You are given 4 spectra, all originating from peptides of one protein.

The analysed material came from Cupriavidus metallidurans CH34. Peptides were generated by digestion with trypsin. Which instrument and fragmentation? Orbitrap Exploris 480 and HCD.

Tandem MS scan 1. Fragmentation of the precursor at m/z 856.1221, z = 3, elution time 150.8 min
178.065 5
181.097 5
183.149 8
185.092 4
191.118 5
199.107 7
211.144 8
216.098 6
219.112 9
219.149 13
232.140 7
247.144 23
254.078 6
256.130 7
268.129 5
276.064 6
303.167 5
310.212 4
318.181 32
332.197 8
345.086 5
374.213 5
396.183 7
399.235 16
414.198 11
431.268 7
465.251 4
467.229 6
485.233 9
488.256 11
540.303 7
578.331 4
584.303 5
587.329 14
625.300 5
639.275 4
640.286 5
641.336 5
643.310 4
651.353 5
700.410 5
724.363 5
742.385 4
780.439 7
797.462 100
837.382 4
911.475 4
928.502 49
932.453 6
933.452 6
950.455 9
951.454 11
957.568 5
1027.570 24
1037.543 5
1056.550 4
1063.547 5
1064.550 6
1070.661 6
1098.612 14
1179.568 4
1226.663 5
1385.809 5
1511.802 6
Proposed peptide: VFALFGYVGTPTSQAVMPLVNQAR, probability 0.99
Fragment ions: {"181.097": "TP-18 internal", "183.149": "PL-28 internal", "191.118": "FA-28 internal", "199.107": "TP internal", "211.144": "PL internal", "216.098": "SQ internal", "219.112": "FA internal", "219.149": "a2", "247.144": "b2", "256.130": "GTP internal", "310.212": "PLV internal", "318.181": "b3", "332.197": "FAL internal", "374.213": "y3", "399.235": "y7(2+)", "414.198": "PTSQ internal", "431.268": "b4", "467.229": "FGYV internal", "485.233": "PTSQA internal", "488.256": "y4", "578.331": "b5", "584.303": "PTSQAV internal", "587.329": "y5", "700.410": "y6", "780.439": "y7-17", "797.462": "y7", "911.475": "y8-17", "928.502": "y8", "1027.570": "y9", "1037.543": "b10-18", "1098.612": "y10", "1226.663": "y11", "1511.802": "y14"}

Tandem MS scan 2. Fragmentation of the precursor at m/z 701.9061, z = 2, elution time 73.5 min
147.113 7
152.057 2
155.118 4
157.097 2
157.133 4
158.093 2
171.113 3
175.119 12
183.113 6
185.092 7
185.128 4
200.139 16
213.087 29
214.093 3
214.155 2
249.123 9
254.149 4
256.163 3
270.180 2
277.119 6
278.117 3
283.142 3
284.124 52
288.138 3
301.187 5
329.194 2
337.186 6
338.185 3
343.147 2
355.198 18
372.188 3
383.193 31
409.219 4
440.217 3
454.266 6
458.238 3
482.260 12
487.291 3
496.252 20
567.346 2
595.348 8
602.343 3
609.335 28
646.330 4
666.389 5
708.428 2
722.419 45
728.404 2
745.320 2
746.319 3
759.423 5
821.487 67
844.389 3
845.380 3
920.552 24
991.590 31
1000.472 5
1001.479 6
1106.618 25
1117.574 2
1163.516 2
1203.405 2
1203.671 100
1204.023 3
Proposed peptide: AKPDAVVLISAYR, probability 0.99
Fragment ions: {"158.093": "y1-17", "171.113": "AV internal", "175.119": "y1", "183.113": "b2-17", "185.092": "PD-28 internal", "200.139": "b2", "213.087": "PD internal", "270.180": "AVV internal", "284.124": "PDA internal", "338.185": "y2", "383.193": "PDAV internal", "409.219": "y3", "482.260": "PDAVV internal", "487.291": "y9-18(2+)", "496.252": "y4", "595.348": "PDAVVL internal", "602.343": "y11(2+)", "609.335": "y5", "666.389": "y12(2+)", "722.419": "y6", "821.487": "y7", "920.552": "y8", "991.590": "y9", "1106.618": "y10", "1203.671": "y11"}
Likely also present: VGMLGVVGDDEPGR, charge 2, m/z 700.84; its peaks: b2 157.097, b3 288.138, y3 329.194, y4 458.238, y10 1000.472

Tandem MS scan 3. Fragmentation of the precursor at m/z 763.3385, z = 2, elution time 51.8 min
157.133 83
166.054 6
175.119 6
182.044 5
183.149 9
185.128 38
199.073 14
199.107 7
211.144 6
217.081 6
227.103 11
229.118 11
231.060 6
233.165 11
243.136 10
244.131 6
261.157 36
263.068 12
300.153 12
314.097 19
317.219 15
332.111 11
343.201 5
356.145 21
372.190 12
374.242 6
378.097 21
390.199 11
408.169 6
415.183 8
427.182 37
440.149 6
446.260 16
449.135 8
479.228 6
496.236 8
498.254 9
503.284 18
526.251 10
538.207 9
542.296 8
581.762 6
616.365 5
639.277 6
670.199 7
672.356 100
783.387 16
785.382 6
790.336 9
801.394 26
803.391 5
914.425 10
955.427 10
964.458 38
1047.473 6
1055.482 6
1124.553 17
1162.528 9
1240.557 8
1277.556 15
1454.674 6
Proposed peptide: ALDDM(+15.99)YEPEEAVK, probability 0.99
Fragment ions: {"157.133": "a2", "185.128": "b2", "199.107": "EP-28 internal", "227.103": "EP internal", "229.118": "LD internal", "231.060": "DD internal", "263.068": "DM(+15.99) internal", "300.153": "b3", "317.219": "y3", "356.145": "EPE internal", "378.097": "DDM(+15.99) internal", "415.183": "b4", "427.182": "PEEA internal", "440.149": "M(+15.99)YE internal", "446.260": "y4", "526.251": "PEEAV internal", "672.356": "y6", "783.387": "y7-18", "801.394": "y7", "964.458": "y8", "1162.528": "y10-64", "1277.556": "y11-64"}

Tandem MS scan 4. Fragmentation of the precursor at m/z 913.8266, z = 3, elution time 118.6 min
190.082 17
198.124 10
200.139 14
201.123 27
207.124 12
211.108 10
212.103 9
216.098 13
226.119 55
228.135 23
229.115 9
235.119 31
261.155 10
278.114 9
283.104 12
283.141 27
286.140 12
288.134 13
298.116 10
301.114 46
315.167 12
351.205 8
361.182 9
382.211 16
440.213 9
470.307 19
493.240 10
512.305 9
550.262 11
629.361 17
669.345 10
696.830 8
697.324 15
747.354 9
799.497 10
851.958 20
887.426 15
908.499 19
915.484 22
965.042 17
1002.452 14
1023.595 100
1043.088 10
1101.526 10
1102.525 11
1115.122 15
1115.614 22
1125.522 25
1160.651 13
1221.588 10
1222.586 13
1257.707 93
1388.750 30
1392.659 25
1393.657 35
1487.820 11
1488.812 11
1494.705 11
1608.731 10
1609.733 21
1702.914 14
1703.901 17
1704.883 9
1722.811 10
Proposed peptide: EVGPQGSGVIISQVMPHPGNATLPVVR, probability 0.99
Fragment ions: {"201.123": "a2", "211.108": "b2-18", "283.141": "GPQ internal", "286.140": "b3", "315.167": "SQV internal", "382.211": "VGPQ internal", "470.307": "y4", "493.240": "b5-18", "512.305": "y10(2+)", "550.262": "b6-18", "629.361": "y12(2+)", "851.958": "y16(2+)", "908.499": "y17(2+)", "965.042": "y18(2+)", "1023.595": "y10", "1043.088": "y20(2+)", "1115.122": "y22(2+)", "1115.614": "y22(2+) 13C", "1160.651": "y11", "1257.707": "y12", "1388.750": "y13", "1487.820": "y14", "1488.812": "y14 13C", "1702.914": "y16"}
Likely also present: DGQVYNLNLIDTPGHVDFSYEVSR, charge 3, m/z 913.44; its peaks: b3 301.114, y7 887.426, y8 1002.452, y9 1101.526, y12 1392.659, y14 1608.731

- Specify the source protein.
  ABC-type branched-chain amino acid transport system, periplasmic component (Rmet_3153, Q1LIK1).

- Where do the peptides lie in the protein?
  ALDDMYEPEEAVK (92-104), VFALFGYVGTPTSQAVMPLVNQAR (115-138), AKPDAVVLISAYR (240-252), EVGPQGSGVIISQVMPHPGNATLPVVR (284-310).

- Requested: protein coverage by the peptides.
  Coverage: 77 of 398 residues, 19%.